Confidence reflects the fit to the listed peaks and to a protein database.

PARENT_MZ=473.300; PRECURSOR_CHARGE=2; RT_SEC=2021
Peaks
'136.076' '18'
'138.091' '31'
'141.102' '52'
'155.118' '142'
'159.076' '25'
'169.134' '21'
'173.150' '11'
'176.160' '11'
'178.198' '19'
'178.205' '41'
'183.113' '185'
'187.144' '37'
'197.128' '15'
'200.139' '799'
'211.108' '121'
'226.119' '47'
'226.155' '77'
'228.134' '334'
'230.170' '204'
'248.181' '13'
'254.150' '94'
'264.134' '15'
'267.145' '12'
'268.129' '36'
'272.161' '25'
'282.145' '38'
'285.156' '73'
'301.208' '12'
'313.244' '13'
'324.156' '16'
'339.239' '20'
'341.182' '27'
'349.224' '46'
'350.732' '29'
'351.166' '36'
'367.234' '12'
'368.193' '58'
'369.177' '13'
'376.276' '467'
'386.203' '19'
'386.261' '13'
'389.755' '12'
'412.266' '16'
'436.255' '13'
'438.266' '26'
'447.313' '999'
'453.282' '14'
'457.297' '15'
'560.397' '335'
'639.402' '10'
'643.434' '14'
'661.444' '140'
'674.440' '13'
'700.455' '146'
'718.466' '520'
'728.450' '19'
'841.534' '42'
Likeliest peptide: NLGTIAK(tmt)
Probability correct: 98%
Next best: none
Mods: a TMT 6/10/11-plex tag on K7 | Molecular formula: C39[13C]4H77N10[15N]O12 | Theoretical neutral mass: 944.5858 Da | Intensity explained: 80% | Bond coverage: 5 of 6 | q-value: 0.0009 | Observed mass: 944.585 Da | Stretches of unproven order: N1-L2
Ion assignments: y2 = 447.313, a2 = 200.139, y5 = 718.466, y1 = 376.276, y3 = 560.397, b2 = 228.134, whole tag = 230.170, y5-H2O = 700.455, y4 = 661.444, b2-NH3 = 211.108, int(LGT-H2O) = 254.150, b3 = 285.156, b4-H2O = 368.193, b3-NH3 = 268.129, y5-H2O^2 = 350.732, int(LGT) = 272.161, int(GT) = 159.076, b4 = 386.203, y4-H2O = 643.434, b4-NH3 = 369.177, b3-H2O = 267.145

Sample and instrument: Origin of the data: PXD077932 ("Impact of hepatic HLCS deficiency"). The biological source of the sample is Mus musculus. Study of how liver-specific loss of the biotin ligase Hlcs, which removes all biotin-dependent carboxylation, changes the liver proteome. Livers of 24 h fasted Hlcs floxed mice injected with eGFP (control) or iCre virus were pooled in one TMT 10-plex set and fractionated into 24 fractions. Experimental condition: run type: fraction series; material: liver; genotype: Hlcs floxed; time: 24 h fasted; tmt mix: eGFP-injected control and iCre-injected Hlcs liver knockout; fraction: 16. Proteolytic enzyme: trypsin. Instrument and fragmentation method: Orbitrap Fusion Lumos, HCD.